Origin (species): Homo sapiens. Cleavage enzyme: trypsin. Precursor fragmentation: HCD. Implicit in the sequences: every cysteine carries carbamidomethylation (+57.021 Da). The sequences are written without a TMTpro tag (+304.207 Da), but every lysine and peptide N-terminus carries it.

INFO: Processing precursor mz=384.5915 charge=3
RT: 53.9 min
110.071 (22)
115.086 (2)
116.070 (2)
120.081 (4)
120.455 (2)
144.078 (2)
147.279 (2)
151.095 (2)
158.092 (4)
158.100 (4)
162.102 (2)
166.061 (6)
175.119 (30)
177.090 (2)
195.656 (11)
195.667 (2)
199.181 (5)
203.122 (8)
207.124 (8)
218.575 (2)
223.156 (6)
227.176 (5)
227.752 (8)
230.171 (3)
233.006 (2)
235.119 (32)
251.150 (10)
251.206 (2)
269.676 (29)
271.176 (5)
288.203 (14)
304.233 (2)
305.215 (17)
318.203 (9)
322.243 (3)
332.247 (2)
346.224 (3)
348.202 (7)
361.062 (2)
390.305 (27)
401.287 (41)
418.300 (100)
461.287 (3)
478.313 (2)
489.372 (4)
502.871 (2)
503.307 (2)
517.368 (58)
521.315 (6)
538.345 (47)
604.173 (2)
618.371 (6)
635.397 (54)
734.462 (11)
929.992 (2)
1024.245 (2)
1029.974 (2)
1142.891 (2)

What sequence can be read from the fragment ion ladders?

Precursor record: m/z 384.5915 | charge 3+ | neutral mass 1150.753 Da.

y series, read from the C-terminus, starting from water plus a proton (19.018):
y1 175.119: +156.101 = R
y2 288.203: +113.084 = L/I
y3 401.287: +113.084 = L/I
y4 538.345: +137.058 = H
y5 635.397: +97.052 = P
y6 734.462: +99.065 = V
The gap from the last y ion to the whole peptide (MH+) is 417.30, which corresponds to L/I with the terminal +304.21

b series, read from the N-terminus, beginning at a proton (1.007):
b1 418.300: +417.293 = L/I with the terminal +304.21
b2 517.368: +99.068 = V

The assignment is IVPHLLR, and calculation gives its mass as 1150.751 Da. The ladders do not distinguish L from I.

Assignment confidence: near certain, 99%
Fragment ions: 110.071 imm. H, 158.092 y1-NH3, 175.119 y1, 199.181 internal LL-CO, 207.124 internal PH-CO, 223.156 internal HL-CO, 227.176 internal LL, 235.119 internal PH, 251.150 internal HL, 269.676 y4²⁺, 271.176 y2-NH3, 288.203 y2, 305.215 whole tag, 318.203 y5²⁺, 348.202 internal PHL, 390.305 a1, 401.287 y3, 418.300 b1, 461.287 internal PHLL, 489.372 a2, 517.368 b2, 521.315 y4-NH3, 538.345 y4, 618.371 y5-NH3, 635.397 y5, 734.462 y6